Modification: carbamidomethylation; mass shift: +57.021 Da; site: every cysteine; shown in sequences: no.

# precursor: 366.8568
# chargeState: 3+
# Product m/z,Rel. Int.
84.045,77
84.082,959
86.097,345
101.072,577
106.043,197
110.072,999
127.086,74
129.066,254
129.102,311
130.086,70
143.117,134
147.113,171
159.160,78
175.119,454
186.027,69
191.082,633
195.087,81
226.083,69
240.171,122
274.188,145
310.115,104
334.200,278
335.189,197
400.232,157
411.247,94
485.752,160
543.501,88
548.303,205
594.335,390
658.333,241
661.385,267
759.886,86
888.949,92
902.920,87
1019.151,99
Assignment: GADGHLHHVR
Estimated probability: 0.99
Formula: C46H71N19O13
Monoisotopic mass: 1097.5479 Da
Matched intensity: 45%
Backbone bonds with an ion: 6 of 9
Residues whose order the peaks leave open: G1-A2, D3-H5
Marked peaks: y1 = 175.119, y2 = 274.188, y3 = 411.247, y4 = 548.303, y5 = 661.385, y8^2+ = 485.752, b2 = 129.066, b3-H2O = 226.083, a2 = 101.072, GH internal = 195.087, DGH internal = 310.115, Imm-L/I = 86.097, Imm-H = 110.072

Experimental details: Material from Streptomyces rimosus subsp. rimosus was analysed. The sample: material: cells. Protease used: trypsin. The mass spectrometer was Q Exactive HF. The peak lists were processed by MaxQuant, which moves fragments of known charge to their 1+ m/z.